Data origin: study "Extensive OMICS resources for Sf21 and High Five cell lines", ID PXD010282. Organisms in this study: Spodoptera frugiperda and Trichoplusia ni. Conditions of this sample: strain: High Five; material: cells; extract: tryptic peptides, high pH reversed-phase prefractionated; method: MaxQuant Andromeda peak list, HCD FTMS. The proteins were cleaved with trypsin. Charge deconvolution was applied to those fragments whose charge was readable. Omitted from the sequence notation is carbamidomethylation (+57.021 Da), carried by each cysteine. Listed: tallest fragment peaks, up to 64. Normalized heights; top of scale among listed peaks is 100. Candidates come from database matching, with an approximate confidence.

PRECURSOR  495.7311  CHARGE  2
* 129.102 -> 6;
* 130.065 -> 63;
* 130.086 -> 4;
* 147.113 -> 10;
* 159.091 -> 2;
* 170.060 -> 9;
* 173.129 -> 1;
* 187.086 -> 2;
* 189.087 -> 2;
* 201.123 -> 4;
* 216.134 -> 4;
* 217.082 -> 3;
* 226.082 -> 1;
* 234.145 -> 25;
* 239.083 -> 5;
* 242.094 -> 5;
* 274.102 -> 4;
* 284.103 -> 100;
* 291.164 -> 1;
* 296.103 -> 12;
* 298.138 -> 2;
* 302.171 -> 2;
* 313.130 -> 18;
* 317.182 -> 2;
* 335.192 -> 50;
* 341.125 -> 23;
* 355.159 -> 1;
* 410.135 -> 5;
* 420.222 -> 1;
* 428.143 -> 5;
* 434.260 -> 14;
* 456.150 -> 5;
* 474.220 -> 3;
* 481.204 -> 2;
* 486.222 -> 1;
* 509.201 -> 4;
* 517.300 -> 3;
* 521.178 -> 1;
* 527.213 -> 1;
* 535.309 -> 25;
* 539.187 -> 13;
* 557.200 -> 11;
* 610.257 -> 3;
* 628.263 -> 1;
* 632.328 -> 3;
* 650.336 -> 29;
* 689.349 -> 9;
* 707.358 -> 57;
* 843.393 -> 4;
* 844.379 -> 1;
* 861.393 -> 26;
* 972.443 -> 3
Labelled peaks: 147.113 [y1], 234.145 [y2], 335.192 [y3], 434.260 [y4], 535.309 [y5], 650.336 [y6], 707.358 [y7], 284.103 [b2], 341.125 [b3], 456.150 [b4], 557.200 [b5], 129.102 [y1-H2O], 130.086 [y1-NH3], 216.134 [y2-H2O], 317.182 [y3-H2O], 517.300 [y5-H2O], 632.328 [y6-H2O], 689.349 [y7-H2O], 539.187 [b5-H2O], 313.130 [a3], 173.129 [TV-CO internal], 189.087 [TS internal], 201.123 [TV internal], 217.082 [DT internal], 274.102 [GDT internal], 302.171 [TVT internal], 159.091 [imm. W]
Possible peptides:
  WN[-17.0265]GDTVTSK, probability 0.75
  another sequence or form, probability 0.25
Precursor neutral mass: 989.448 Da